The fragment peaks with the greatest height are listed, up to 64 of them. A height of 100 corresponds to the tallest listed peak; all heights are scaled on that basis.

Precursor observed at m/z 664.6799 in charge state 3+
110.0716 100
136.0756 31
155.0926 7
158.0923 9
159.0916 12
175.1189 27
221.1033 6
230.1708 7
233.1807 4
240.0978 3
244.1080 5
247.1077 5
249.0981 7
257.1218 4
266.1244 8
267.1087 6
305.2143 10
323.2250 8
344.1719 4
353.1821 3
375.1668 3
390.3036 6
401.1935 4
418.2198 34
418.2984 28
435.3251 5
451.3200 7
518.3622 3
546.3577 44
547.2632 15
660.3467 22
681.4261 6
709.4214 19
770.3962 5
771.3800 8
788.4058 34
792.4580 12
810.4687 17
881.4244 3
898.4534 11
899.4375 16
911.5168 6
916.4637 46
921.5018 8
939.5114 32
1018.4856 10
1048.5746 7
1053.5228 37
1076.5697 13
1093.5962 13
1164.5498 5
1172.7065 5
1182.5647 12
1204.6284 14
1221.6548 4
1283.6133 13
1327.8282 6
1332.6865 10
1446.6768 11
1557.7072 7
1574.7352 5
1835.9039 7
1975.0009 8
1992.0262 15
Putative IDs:
1) (tmtpro)-LQYTEHQQLEGWR (prob. 99%)
Theoretical neutral mass: 1991.0186 Da | Share of listed intensity explained: 86% | Bonds covered: 11 of 12 | Residues whose order the peaks leave open: G11-W12
Peak annotations:
  110.0716 immonium H
  136.0756 immonium Y
  158.0923 y1-NH3
  159.0916 immonium W
  175.1189 y1
  244.1080 GW internal
  249.0981 EH-H2O internal
  266.1244 HQ internal
  267.1087 EH internal
  305.2143 intact tag
  344.1719 y2-NH3
  390.3036 a1
  401.1935 y3-NH3
  418.2198 y3
  418.2984 b1
  518.3622 a2
  546.3577 b2
  547.2632 y4
  660.3467 y5
  681.4261 a3
  709.4214 b3
  770.3962 y6-H2O
  771.3800 y6-NH3
  788.4058 y6
  792.4580 b4-H2O
  810.4687 b4
  898.4534 y7-H2O
  899.4375 y7-NH3
  911.5168 a5
  916.4637 y7
  921.5018 b5-H2O
  939.5114 b5
  1048.5746 a6
  1053.5228 y8
  1076.5697 b6
  1164.5498 y9-H2O
  1182.5647 y9
  1204.6284 b7
  1283.6133 y10
  1332.6865 b8
  1446.6768 y11
  1557.7072 y12-NH3
  1574.7352 y12
  1992.0262 prec

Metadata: Organism: Python bivittatus. Conditions of this sample: material: heart ventricle tissue; mixed: pooled feeding timepoints (TMT multiplex). Proteolysis: trypsin. Instrument for these spectra: Q Exactive HF-X. Multiply charged fragments may be listed at their singly charged m/z, since the data were charge-deconvoluted.